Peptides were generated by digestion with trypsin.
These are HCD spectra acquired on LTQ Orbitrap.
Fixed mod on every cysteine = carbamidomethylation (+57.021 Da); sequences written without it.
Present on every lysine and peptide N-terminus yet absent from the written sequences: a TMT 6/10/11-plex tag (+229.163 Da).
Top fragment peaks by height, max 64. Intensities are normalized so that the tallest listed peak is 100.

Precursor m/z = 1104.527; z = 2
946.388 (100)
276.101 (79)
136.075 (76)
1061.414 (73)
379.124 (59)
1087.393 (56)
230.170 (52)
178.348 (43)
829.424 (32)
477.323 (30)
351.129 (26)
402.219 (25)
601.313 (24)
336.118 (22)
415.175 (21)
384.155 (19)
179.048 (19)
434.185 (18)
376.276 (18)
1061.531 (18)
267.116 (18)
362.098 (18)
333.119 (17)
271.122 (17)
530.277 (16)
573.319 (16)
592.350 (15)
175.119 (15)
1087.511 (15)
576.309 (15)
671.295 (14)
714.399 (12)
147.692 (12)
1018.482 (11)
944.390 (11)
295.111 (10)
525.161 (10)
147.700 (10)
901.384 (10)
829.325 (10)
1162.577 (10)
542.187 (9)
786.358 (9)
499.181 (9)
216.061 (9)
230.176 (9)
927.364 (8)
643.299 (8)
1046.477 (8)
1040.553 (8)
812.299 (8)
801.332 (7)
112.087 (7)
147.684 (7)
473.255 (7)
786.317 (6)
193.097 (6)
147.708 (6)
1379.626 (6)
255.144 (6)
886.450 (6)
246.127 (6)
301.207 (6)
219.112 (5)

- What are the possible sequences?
  GDAGALDGCPTQEDDTK
ID confidence: confident

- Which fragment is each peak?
  230.170  whole tag
829.424  b7+
477.323  y2+
402.219  b2+
601.313  b5+
376.276  y1+
530.277  b4+
573.319  a5+
592.350  y3+
714.399  b6+
1018.482  a9+
1162.577  y8+
1046.477  b9+
473.255  b3+
1379.626  y10+
886.450  b8+

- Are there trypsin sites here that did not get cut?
  There are none.